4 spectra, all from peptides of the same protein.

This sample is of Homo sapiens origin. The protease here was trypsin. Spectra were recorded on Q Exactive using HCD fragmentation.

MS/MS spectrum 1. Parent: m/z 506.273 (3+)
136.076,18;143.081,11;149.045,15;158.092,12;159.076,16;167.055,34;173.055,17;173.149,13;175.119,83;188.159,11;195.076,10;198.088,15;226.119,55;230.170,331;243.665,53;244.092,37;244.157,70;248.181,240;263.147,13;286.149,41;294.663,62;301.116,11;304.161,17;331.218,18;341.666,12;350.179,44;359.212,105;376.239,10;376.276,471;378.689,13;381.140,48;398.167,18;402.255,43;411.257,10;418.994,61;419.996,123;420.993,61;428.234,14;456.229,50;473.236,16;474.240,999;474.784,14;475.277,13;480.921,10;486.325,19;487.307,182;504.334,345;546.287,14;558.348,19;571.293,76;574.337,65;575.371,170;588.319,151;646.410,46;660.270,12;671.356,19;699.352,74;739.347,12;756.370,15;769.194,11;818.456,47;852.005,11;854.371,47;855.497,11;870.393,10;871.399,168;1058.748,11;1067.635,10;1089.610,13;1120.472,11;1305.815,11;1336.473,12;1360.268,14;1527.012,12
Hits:
1) (tmt)-EDPQGDAAQK(tmt) - almost certain
Matched peaks:
376.276,y1
504.334,y2
575.371,y3
646.410,y4
818.456,y6
359.212,b1
474.240,b2
571.293,b3
699.352,b4
756.370,b5
871.399,b6
486.325,y2-18
487.307,y2-17
244.157,y2-17^2+
558.348,y3-17
456.229,b2-18
739.347,b5-17
854.371,b6-17
331.218,a1
671.356,a4
143.081,int(AA)
173.055,int(GD)
226.119,int(PQ)
244.092,int(GDA)
301.116,int(QGD)
398.167,int(DPQG)
230.170,intact tag

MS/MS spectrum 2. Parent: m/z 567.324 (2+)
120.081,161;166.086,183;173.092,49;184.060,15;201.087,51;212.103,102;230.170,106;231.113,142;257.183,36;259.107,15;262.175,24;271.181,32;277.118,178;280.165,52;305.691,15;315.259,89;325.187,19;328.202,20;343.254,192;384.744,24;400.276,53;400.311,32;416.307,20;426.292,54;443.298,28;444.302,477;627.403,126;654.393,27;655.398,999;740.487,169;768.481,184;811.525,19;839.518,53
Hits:
1) (tmt)-ITPNLAEF - almost certain
Matched peaks:
166.086,y1
343.254,b1
444.302,b2
655.398,b4
768.481,b5
839.518,b6
277.118,y2-18
426.292,b2-18
315.259,a1
416.307,a2
627.403,a4
740.487,a5
811.525,a6
173.092,int(AE-28)
201.087,int(AE)
212.103,int(PN)
325.187,int(PNL)
120.081,imm F
230.170,intact tag

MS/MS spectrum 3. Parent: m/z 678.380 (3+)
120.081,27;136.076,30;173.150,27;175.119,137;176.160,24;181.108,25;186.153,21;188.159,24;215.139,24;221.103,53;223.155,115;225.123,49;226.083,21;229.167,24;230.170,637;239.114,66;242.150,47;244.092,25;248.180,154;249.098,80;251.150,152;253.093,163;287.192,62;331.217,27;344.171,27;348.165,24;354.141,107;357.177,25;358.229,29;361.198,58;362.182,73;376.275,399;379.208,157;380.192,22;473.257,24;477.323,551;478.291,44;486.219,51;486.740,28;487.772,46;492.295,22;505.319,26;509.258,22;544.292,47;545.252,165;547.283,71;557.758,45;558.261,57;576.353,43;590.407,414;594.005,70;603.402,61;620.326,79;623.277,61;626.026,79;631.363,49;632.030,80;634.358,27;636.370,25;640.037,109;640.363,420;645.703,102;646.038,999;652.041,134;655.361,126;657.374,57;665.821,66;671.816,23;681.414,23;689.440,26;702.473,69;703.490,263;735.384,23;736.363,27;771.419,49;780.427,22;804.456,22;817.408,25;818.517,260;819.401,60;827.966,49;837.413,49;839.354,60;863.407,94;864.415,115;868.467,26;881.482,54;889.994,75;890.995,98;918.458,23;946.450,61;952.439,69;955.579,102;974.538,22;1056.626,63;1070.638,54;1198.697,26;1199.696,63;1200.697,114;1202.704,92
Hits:
1) LQHLENELTHDIITK(tmt) - almost certain
Matched peaks:
376.275,y1
477.323,y2
590.407,y3
703.490,y4
818.517,y5
955.579,y6
478.291,y6^2+
1056.626,y7
771.419,y11^2+
827.966,y12^2+
242.150,b2
379.208,b3
492.295,b4
735.384,b6
864.415,b7
665.821,b11^2+
287.192,y3-17^2+
576.353,y8-18^2+
225.123,b2-17
361.198,b3-18
362.182,b3-17
354.141,int(THD)
357.177,int(LEN)
380.192,int(HLE)
486.219,int(LENE)
230.170,intact tag

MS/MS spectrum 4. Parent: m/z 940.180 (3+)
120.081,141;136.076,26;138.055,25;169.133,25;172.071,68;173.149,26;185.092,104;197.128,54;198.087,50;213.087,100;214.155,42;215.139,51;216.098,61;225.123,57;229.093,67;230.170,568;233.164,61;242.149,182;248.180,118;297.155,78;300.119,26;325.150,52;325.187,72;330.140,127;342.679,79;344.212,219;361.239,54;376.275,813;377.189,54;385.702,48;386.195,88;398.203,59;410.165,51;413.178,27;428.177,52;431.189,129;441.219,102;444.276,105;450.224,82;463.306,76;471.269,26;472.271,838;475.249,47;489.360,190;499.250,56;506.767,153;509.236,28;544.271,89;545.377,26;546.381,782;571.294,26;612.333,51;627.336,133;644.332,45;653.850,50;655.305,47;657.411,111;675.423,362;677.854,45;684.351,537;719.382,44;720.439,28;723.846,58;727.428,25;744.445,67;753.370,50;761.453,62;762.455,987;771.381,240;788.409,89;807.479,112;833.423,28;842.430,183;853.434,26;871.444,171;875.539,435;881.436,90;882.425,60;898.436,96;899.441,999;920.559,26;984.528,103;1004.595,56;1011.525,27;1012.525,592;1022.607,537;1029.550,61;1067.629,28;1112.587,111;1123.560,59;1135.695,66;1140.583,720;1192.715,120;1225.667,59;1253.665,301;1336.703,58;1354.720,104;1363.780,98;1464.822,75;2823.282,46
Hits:
1) (tmt)-NQPDSQLQLTTGNGLFLSEGLK(tmt) - almost certain
Matched peaks:
376.275,y1
489.360,y2
546.381,y3
675.423,y4
762.455,y5
875.539,y6
1022.607,y7
1135.695,y8
1192.715,y9
1363.780,y11
1464.822,y12
344.212,b1
472.271,b2
684.351,b4
771.381,b5
899.441,b6
1012.525,b7
1140.583,b8
1253.665,b9
1354.720,b10
657.411,y4-18
744.445,y5-18
1004.595,y7-18
753.370,b5-18
881.436,b6-18
1123.560,b8-17
1336.703,b10-18
444.276,a2
871.444,a6
984.528,a7
1112.587,a8
1225.667,a9
172.071,int(GN)
185.092,int(PD-28)
197.128,int(LT-18)
198.087,int(SQ-18)
213.087,int(PD)
214.155,int(QL-28)
215.139,int(LT)
216.098,int(SQ)
229.093,int(GNG)
242.149,int(QL)
300.119,int(PDS)
330.140,int(TGNG)
428.177,int(QPDS)
120.081,imm F
230.170,intact tag

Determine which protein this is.
Alpha-1-antitrypsin (SERPINA1, P01009).

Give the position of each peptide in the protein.
EDPQGDAAQK (25-34), ITPNLAEF (50-57), NQPDSQLQLTTGNGLFLSEGLK (128-149), LQHLENELTHDIITK (284-298).

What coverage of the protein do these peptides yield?
They cover 13% of the protein, 55 of its 418 residues.